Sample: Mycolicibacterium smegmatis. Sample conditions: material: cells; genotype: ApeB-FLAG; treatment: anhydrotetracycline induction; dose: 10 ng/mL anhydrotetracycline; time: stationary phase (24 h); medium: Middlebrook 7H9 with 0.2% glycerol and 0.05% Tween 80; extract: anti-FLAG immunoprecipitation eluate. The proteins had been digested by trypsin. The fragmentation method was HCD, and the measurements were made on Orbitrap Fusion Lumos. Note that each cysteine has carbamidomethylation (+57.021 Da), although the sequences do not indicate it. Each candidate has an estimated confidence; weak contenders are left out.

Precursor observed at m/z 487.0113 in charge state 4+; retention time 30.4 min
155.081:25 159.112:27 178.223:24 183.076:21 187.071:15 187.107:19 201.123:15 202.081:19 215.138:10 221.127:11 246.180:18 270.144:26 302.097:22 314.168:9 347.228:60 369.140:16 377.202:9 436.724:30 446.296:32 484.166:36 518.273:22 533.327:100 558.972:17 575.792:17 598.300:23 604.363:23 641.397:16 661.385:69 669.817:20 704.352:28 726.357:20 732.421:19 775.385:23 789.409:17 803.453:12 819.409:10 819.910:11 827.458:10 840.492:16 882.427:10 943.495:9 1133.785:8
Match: EAADDAKAKLEAAGASVTVK
Conf.: high
Other contenders: -
PTMs: none
Chemical formula: C82H141N23O31
Calculated mass: 1944.0164 Da
Precursor mass error: -0.1 ppm
Share of listed intensity explained: 59%
Backbone bonds with an ion: 8 of 19
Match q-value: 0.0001
Organism: Mycolicibacterium smegmatis
Peak identities:
* 246.180 = y2
* 347.228 = y3
* 446.296 = y4
* 533.327 = y5
* 604.363 = y6
* 661.385 = y7
* 732.421 = y8
* 803.453 = y9
* 215.138 = y4-NH3 2+
* 183.076 = b2-H2O
* 369.140 = b4-H2O
* 484.166 = b5-H2O
* 882.427 = b9-H2O
* 598.300 = b12-H2O 2+
* 159.112 = int SV-CO
* 187.071 = int AD
* 187.107 = int SV
* 201.123 = int VT
* 302.097 = int ADD
* 314.168 = int LEA